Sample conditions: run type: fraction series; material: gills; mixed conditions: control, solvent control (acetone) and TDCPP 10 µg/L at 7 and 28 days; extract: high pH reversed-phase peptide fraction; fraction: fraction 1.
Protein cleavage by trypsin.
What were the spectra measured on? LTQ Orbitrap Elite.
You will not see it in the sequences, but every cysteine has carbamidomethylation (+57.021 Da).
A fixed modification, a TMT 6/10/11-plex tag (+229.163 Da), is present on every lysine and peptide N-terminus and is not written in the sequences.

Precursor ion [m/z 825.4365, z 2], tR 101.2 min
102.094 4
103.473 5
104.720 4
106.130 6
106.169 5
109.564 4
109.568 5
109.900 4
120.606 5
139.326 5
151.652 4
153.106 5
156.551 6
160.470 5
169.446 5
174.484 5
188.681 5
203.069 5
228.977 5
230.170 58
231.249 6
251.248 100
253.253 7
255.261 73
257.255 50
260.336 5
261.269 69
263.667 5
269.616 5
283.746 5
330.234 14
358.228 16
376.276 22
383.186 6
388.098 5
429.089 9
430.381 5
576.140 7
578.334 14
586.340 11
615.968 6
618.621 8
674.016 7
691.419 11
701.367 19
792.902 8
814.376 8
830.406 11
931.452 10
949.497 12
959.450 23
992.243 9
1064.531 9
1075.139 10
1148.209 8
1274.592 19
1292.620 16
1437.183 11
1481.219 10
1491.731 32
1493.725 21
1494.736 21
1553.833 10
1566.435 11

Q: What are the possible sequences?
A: QLDDEELSDK
Confidence: 99%

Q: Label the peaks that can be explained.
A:
cleaved tag: 230.17
a1: 330.23
b1: 358.23
y1: 376.28
y3: 578.33
b3: 586.34
y4: 691.42
b4: 701.37
b5: 830.41
a6: 931.45
y6: 949.50
b6: 959.45
y7: 1064.53
b9: 1274.59

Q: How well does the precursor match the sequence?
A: The theoretical value, m/z 825.4353, yields a relative error of +1.4 ppm.

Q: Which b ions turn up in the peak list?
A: b1, b3, b4, b5, b6 and b9.